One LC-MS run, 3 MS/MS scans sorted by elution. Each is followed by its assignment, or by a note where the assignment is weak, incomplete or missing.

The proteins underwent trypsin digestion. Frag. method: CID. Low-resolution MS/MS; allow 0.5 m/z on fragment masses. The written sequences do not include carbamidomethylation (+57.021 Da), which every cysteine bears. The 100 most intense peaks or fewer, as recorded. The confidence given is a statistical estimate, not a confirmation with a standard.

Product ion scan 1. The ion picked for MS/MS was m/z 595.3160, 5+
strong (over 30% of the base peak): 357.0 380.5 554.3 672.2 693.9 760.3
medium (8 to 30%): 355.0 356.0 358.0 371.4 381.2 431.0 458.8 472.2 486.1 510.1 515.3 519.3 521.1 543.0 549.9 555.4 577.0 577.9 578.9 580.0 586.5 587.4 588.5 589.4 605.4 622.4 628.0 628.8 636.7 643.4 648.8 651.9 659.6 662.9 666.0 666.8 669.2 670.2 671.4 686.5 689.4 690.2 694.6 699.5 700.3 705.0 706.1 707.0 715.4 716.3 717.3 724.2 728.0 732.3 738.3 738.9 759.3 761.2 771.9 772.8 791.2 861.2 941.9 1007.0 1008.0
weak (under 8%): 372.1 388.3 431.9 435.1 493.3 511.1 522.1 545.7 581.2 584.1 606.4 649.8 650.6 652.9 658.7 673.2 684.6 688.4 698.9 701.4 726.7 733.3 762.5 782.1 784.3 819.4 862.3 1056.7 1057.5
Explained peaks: 519.3 is y4 | 760.3 is y7 | 861.2 is y8 | 458.8 is b8²⁺ | 580.0 is b10²⁺ | 715.4 is b13²⁺ | 771.9 is b14²⁺ | 1007.0 is b18²⁺ | 1056.7 is b19²⁺ | 761.2 is y7 iso1 | 862.3 is y8 iso1
Call: SLNDHHVLLEGTLLKPNMVTPGSEN(deam)KK (medium); or SLNDHHVLLEGTLLKPN(deam)MVTPGSENKK (very low)
The fragments leave the site open.

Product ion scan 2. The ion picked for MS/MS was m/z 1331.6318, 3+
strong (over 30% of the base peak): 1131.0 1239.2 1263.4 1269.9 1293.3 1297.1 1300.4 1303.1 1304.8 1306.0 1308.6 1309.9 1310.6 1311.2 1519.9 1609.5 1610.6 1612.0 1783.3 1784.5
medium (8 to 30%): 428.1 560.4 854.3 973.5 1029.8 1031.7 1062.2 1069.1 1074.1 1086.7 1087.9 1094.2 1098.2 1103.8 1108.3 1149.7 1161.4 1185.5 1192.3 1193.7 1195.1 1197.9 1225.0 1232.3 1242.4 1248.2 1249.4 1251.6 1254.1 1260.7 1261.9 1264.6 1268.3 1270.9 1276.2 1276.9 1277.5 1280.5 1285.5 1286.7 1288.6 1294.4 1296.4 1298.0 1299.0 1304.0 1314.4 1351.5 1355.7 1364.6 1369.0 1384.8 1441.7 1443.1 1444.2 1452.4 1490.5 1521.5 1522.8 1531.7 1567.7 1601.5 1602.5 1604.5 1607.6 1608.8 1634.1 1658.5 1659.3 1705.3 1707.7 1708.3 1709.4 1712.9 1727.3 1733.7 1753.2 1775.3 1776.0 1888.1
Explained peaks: 428.1 is y4 | 1608.8 is y15 | 1707.7 is y16 | 1131.0 is y21²⁺ | 1195.1 is y22²⁺ | 1276.9 is y23²⁺ | 1531.7 is y27²⁺ | 1609.5 is y29²⁺ | 1659.3 is y30²⁺ | 1708.3 is y31²⁺ | 1269.9 is y34³⁺ | 1441.7 is b13 | 1029.8 is b18²⁺ | 1783.3 is b32²⁺ | 1602.5 is b29-H2O²⁺ | 1293.3 is y35³⁺ or b23²⁺
Call: DAPM(ox)FVVGVNEHEYKPDLDIVSNASCTTN(deam)CLAPLAK (low); or DAPM(ox)FVVGVNEHEYKPDLDIVSN(deam)ASCTTNCLAPLAK (very low)
The fragments leave the site open.

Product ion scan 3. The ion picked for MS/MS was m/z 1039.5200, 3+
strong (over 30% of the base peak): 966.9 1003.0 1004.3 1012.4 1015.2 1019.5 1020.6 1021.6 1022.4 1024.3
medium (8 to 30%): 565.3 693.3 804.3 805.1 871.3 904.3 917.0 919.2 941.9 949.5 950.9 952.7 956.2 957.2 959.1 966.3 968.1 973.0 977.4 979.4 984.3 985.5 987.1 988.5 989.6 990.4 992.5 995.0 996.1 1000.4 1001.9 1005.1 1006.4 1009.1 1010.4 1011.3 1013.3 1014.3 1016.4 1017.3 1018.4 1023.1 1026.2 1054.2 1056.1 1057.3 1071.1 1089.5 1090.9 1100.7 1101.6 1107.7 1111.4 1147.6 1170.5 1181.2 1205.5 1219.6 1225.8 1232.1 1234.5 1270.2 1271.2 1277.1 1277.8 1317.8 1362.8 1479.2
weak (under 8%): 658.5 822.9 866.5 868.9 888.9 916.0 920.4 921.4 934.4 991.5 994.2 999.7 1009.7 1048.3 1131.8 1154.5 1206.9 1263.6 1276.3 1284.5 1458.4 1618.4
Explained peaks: 804.3 is y7 | 1018.4 is y9 | 1089.5 is y10 | 1276.3 is y24²⁺ | 1458.4 is y28²⁺ | 565.3 is b6 | 949.5 is b19²⁺ | 1270.2 is b25²⁺ | 1362.8 is b27²⁺
Call: TVPPAVPGIMFLSGGQSEEEATLNLNAMNK picked at isotope +1 (very low)